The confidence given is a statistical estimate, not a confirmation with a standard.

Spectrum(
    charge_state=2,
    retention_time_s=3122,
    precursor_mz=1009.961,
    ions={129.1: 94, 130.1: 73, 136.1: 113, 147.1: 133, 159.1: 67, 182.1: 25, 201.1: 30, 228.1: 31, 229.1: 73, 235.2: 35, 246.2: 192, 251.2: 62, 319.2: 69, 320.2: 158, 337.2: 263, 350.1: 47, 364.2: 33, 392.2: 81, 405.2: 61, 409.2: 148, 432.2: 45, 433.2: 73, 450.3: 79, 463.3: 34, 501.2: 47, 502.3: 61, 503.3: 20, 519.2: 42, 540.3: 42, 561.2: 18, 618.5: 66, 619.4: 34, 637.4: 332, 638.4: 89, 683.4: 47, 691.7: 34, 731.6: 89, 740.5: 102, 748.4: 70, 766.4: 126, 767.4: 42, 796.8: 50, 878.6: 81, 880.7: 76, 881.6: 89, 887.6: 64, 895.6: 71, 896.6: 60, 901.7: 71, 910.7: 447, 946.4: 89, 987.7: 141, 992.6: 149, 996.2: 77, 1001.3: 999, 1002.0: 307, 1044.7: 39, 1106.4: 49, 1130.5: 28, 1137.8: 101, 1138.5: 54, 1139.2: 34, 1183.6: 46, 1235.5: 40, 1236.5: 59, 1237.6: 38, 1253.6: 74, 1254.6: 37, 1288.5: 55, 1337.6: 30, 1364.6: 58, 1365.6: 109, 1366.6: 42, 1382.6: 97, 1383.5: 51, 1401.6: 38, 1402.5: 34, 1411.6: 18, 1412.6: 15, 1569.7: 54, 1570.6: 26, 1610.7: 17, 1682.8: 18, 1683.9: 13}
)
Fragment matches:
- 136.1: imm. Y
- 228.1: b3-H2O+
- 246.2: b3+
- 392.2: y3-NH3+ or b4-NH3+
- 409.2: b4+ or y3+
- 637.4: y5+
- 638.4: y5+ M+1
- 740.5: y6+
- 748.4: b7-H2O+
- 766.4: b7+
- 767.4: b7+ M+1
- 878.6: y15-H2O++
- 881.6: b8+
- 887.6: y15++
- 910.7: y8+
- 1001.3: precursor-H2O++
- 1235.5: y11-H2O+
- 1253.6: y11+
- 1254.6: y11+ M+1
- 1364.6: b13-H2O+
- 1365.6: b13-NH3+
- 1366.6: b13-NH3+ M+1
- 1382.6: b13+
- 1383.5: b13+ M+1
Sequences that fit:
  GSTYSNRDIDGLCLDFSR - 99%
Modifications: none | Formula: C84H131N25O31S | Calculated mass: 2017.9164 Da | Cleavages seen: 6 of 17 | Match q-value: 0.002 | Measured neutral mass: 2017.907 Da | Order taken from the database: G1-T3, Y4-R7, I9-D10, G11-L12, L14-R18

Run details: Derived from Mus musculus. Sample details: strain: TX1072 female embryonic stem cell line or derived clone; material: embryonic stem cell nuclear extract; extract: anti-FLAG immunoprecipitation, on-bead digest. Digestion protease: trypsin. Instrument: Orbitrap Fusion, HCD. Fragments were measured at unit resolution, so match them within 0.5 m/z.